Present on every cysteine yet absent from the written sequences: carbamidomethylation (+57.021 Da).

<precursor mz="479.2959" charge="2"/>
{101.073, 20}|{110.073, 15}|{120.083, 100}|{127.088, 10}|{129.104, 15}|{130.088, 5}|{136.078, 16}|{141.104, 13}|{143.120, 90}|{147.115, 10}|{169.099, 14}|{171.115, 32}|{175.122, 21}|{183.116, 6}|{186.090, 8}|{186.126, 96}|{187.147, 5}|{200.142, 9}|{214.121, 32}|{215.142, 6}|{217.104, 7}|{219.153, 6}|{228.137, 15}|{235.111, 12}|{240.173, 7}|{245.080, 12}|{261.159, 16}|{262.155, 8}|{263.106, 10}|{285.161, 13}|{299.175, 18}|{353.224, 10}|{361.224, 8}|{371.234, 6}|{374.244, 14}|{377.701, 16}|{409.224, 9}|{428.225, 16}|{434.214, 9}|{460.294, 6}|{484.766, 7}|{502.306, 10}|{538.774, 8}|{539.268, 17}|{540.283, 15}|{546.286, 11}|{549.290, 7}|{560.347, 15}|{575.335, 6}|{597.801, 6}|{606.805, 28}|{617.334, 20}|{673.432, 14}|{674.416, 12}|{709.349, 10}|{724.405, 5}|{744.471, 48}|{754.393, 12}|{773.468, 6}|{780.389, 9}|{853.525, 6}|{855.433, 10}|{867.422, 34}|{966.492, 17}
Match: NVALSVLNK (0.99)
Monoisotopic mass: 956.5655 Da; Matched intensity: 26%; Precursor neutral mass: 956.577 Da; Order taken from the database: N1-V2, S5-V6
Assigned peaks:
y1-H2O	129.104
y1-NH3	130.088
y1	147.115
a2	186.126
b2	214.121
y2	261.159
b3	285.161
int. VALS	371.234
y3	374.244
y5	560.347
y6	673.432
y7	744.471
Likely also present: AVGLQVSAYHFSR (3+), giving b2 171.115, y1 175.122, b3 228.137, y2 262.155, y3 409.224, y4 546.286, y5 709.349, y6 780.389, y7 867.422, y8 966.492

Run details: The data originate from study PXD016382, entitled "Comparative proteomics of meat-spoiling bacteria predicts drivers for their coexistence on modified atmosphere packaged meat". The sample: material: bacterial cells; medium: meat simulation medium; time: exponential growth phase. Proteins were digested with trypsin. Data were collected with HCD fragmentation on Q Exactive HF-X.